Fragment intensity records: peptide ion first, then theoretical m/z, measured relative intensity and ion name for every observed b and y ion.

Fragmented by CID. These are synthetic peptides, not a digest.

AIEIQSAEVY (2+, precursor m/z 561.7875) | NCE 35
	182.08: 668 [y1]
	185.13: 142 [b2]
	281.15: 38 [y2]
	314.17: 80 [b3]
	410.19: 229 [y3]
	427.26: 66 [b4]
	481.23: 86 [y4]
	555.31: 230 [b5]
	568.26: 53 [y5]
	642.35: 46 [b6]
	696.32: 458 [y6]
	713.38: 457 [b7]
	809.40: 590 [y7]
	842.43: 110 [b8]
	938.45: 135 [y8]
	941.49: 1000 [b9]
	1051.53: 2 [y9]

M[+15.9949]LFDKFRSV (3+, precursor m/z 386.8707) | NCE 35
	118.09: 11 [y1]
	181.11: 1 [y3^2+]
	205.12: 13 [y2]
	254.65: 55 [y4^2+]
	261.13: 58 [b2]
	326.16: 15 [b5^2+]
	361.22: 38 [y3]
	376.21: 227 [y6^2+]
	408.20: 11 [b3]
	449.74: 1000 [y7^2+]
	477.75: 6 [b7^2+]
	506.28: 284 [y8^2+]
	508.29: 70 [y4]
	521.26: 17 [b8^2+]
	523.22: 32 [b4]
	636.38: 12 [y5]
	651.32: 7 [b5]
	751.41: 2 [y6]
	798.39: 1 [b6]

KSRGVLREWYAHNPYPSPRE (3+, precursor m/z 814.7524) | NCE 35
	264.67: 1 [b5^2+]
	293.15: 3 [y5^2+]
	304.16: 10 [y2]
	321.21: 4 [b6^2+]
	372.24: 44 [b3]
	399.26: 37 [b7^2+]
	401.21: 62 [y3]
	423.21: 2 [y7^2+]
	429.26: 6 [b4]
	463.78: 87 [b8^2+]
	480.23: 3 [y8^2+]
	488.25: 21 [y4]
	528.33: 11 [b5]
	548.76: 34 [y9^2+]
	556.82: 39 [b9^2+]
	585.30: 280 [y5]
	638.35: 32 [b10^2+]
	641.41: 45 [b6]
	665.81: 25 [y11^2+]
	673.87: 128 [b11^2+]
	742.40: 210 [b12^2+]
	748.36: 78 [y6]
	797.51: 136 [b7]
	799.42: 562 [b13^2+]
	823.37: 10 [y13^2+]
	845.42: 1000 [y7]
	847.95: 44 [b14^2+]
	901.42: 21 [y14^2+]
	926.55: 25 [b8]
	929.48: 444 [b15^2+]
	957.97: 29 [y15^2+]
	959.46: 300 [y8]
	978.01: 61 [b16^2+]
	1007.50: 151 [y16^2+]
	1021.52: 70 [b17^2+]
	1036.01: 493 [y17^2+]
	1070.05: 35 [b18^2+]
	1096.52: 160 [y9]
	1112.63: 18 [b9]
	1114.06: 30 [y18^2+]
	1148.10: 36 [b19^2+]
	1157.58: 143 [y19^2+]
	1167.55: 81 [y10]
	1275.70: 9 [b10]
	1330.62: 67 [y11]
	1346.73: 15 [b11]
	1483.79: 9 [b12]
	1516.70: 48 [y12]
	1645.74: 14 [y13]

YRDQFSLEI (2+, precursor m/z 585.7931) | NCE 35
	261.14: 75 [y2]
	282.13: 1 [b4^2+]
	320.17: 28 [b2]
	374.23: 38 [y3]
	399.18: 4 [b6^2+]
	435.20: 15 [b3]
	455.72: 81 [b7^2+]
	461.26: 61 [y4]
	504.26: 6 [y8^2+]
	520.25: 1000 [b8^2+]
	563.26: 88 [b4]
	608.33: 22 [y5]
	710.33: 137 [b5]
	736.39: 5 [y6]
	797.36: 111 [b6]
	851.41: 22 [y7]
	910.44: 404 [b7]
	1007.52: 1 [y8]
	1039.48: 227 [b8]

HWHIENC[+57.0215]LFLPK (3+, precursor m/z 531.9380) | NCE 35
	179.13: 4 [y3^2+]
	231.11: 45 [b3^2+]
	244.17: 574 [y2]
	287.65: 141 [b4^2+]
	309.20: 9 [y5^2+]
	324.15: 180 [b2]
	352.17: 748 [b5^2+]
	357.25: 277 [y3]
	389.22: 82 [y6^2+]
	409.19: 344 [b6^2+]
	446.24: 73 [y7^2+]
	461.20: 428 [b3]
	489.21: 559 [b7^2+]
	504.32: 567 [y4]
	545.75: 609 [b8^2+]
	567.30: 106 [y9^2+]
	574.29: 188 [b4]
	617.40: 387 [y5]
	619.28: 1000 [b9^2+]
	635.83: 73 [y10^2+]
	675.82: 567 [b10^2+]
	703.33: 166 [b5]
	724.35: 84 [b11^2+]
	728.87: 316 [y11^2+]
	777.43: 254 [y6]
	817.37: 88 [b6]
	891.48: 717 [y7]
	977.40: 47 [b7]
	1020.52: 215 [y8]
	1090.49: 36 [b8]
	1133.60: 35 [y9]
	1237.56: 27 [b9]
	1350.64: 3 [b10]

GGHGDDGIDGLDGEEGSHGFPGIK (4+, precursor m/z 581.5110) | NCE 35
	212.58: 1 [b5^2+]
	252.11: 2 [b3]
	260.20: 3 [y2]
	270.10: 6 [b6^2+]
	281.17: 1 [y5^2+]
	281.49: 1 [y8^3+]
	298.61: 4 [b7^2+]
	300.50: 2 [y9^3+]
	309.13: 3 [b4]
	309.68: 3 [y6^2+]
	317.22: 1 [y3]
	355.15: 79 [b8^2+]
	378.21: 7 [y7^2+]
	386.52: 2 [y11^3+]
	405.53: 4 [y12^3+]
	412.66: 119 [b9^2+]
	414.27: 10 [y4]
	424.16: 7 [b5]
	441.17: 34 [b10^2+]
	443.87: 28 [y13^3+]
	450.24: 25 [y9^2+]
	481.57: 47 [y14^3+]
	497.71: 236 [b11^2+]
	500.58: 98 [y15^3+]
	514.76: 59 [y10^2+]
	539.18: 367 [b6]
	555.23: 207 [b12^2+]
	561.34: 14 [y5]
	569.23: 6 [b18^3+]
	588.23: 2 [b19^3+]
	595.62: 1 [y18^3+]
	596.21: 50 [b7]
	607.79: 375 [y12^2+]
	618.36: 5 [y6]
	633.96: 6 [y19^3+]
	637.26: 5 [b20^3+]
	648.26: 11 [b14^2+]
	665.31: 1000 [y13^2+]
	669.61: 5 [b21^3+]
	672.30: 4 [y20^3+]
	688.62: 3 [b22^3+]
	691.31: 16 [y21^3+]
	709.29: 136 [b8]
	712.78: 17 [b15^2+]
	721.85: 89 [y14^2+]
	726.31: 3 [b23^3+]
	741.29: 10 [b16^2+]
	750.36: 252 [y15^2+]
	755.42: 7 [y7]
	784.81: 4 [b17^2+]
	807.87: 403 [y16^2+]
	824.32: 41 [b9]
	842.45: 2 [y8]
	853.34: 2 [b18^2+]
	864.42: 5 [y17^2+]
	881.34: 47 [b10]
	899.47: 5 [y9]
	950.44: 2 [y19^2+]
	994.42: 2 [b11]
	1003.91: 1 [b21^2+]
	1007.95: 1 [y20^2+]
	1028.52: 1 [y10]
	1032.42: 2 [b22^2+]
	1088.96: 1 [b23^2+]
	1104.99: 1 [y22^2+]
	1214.58: 1 [y12]
	1329.61: 1 [y13]

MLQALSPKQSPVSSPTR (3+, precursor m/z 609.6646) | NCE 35
	175.12: 2 [y1]
	187.11: 5 [y3^2+]
	245.13: 78 [b2]
	274.15: 5 [y5^2+]
	276.17: 4 [y2]
	323.68: 4 [y6^2+]
	372.21: 561 [y7^2+]
	373.19: 276 [b3]
	373.22: 276 [y3]
	415.72: 165 [y8^2+]
	435.25: 3 [b8^2+]
	444.23: 139 [b4]
	460.25: 200 [y4]
	479.75: 15 [y9^2+]
	499.28: 87 [b9^2+]
	542.79: 436 [b10^2+]
	543.80: 92 [y10^2+]
	547.28: 646 [y5]
	557.31: 317 [b5]
	591.32: 182 [b11^2+]
	592.33: 308 [y11^2+]
	635.84: 561 [y12^2+]
	640.86: 289 [b12^2+]
	644.34: 137 [b6]
	646.35: 185 [y6]
	684.37: 104 [b13^2+]
	692.38: 311 [y13^2+]
	727.89: 770 [b14^2+]
	727.90: 770 [y14^2+]
	741.40: 8 [b7]
	743.40: 508 [y7]
	776.41: 3 [b15^2+]
	791.93: 1000 [y15^2+]
	826.94: 7 [b16^2+]
	830.44: 95 [y8]
	848.47: 151 [y16^2+]
	869.49: 34 [b8]
	958.50: 15 [y9]
	997.55: 106 [b9]
	1084.58: 291 [b10]
	1086.59: 35 [y10]
	1183.64: 2 [y11]
	1270.68: 2 [y12]
	1280.70: 4 [b12]
	1367.74: 1 [b13]

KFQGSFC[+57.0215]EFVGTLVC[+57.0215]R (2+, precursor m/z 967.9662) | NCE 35
	276.17: 21 [b2]
	335.15: 54 [y2]
	404.23: 48 [b3]
	434.22: 102 [y3]
	461.25: 26 [b4]
	476.26: 20 [y8^2+]
	492.72: 2 [b8^2+]
	547.30: 178 [y4]
	548.28: 102 [b5]
	566.25: 22 [b9^2+]
	644.29: 26 [b11^2+]
	648.35: 143 [y5]
	694.33: 14 [y11^2+]
	695.35: 88 [b6]
	705.37: 1000 [y6]
	737.84: 34 [y12^2+]
	751.36: 26 [b13^2+]
	766.36: 40 [y13^2+]
	800.90: 27 [b14^2+]
	804.44: 438 [y7]
	830.38: 93 [y14^2+]
	855.38: 77 [b7]
	880.91: 92 [b15^2+]
	903.92: 600 [y15^2+]
	951.51: 552 [y8]
	984.42: 88 [b8]
	1080.55: 312 [y9]
	1131.49: 125 [b9]
	1230.56: 323 [b10]
	1240.58: 504 [y10]
	1287.58: 44 [b11]
	1387.65: 372 [y11]
	1388.63: 160 [b12]
	1474.68: 203 [y12]
	1501.71: 81 [b13]
	1531.70: 630 [y13]
	1600.78: 99 [b14]
	1659.76: 159 [y14]
	1760.81: 81 [b15]
	1806.83: 115 [y15]

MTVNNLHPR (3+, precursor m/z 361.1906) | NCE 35
	175.12: 7 [y1]
	205.12: 98 [y3^2+]
	233.10: 123 [b2]
	261.66: 4 [y4^2+]
	272.17: 92 [y2]
	318.68: 10 [y5^2+]
	332.16: 4 [b3]
	375.70: 131 [y6^2+]
	405.70: 16 [b7^2+]
	409.23: 65 [y3]
	425.24: 991 [y7^2+]
	446.21: 2 [b4]
	475.76: 1000 [y8^2+]
	522.31: 10 [y4]
	560.25: 16 [b5]
	636.36: 11 [y5]
	673.33: 1 [b6]
	750.40: 17 [y6]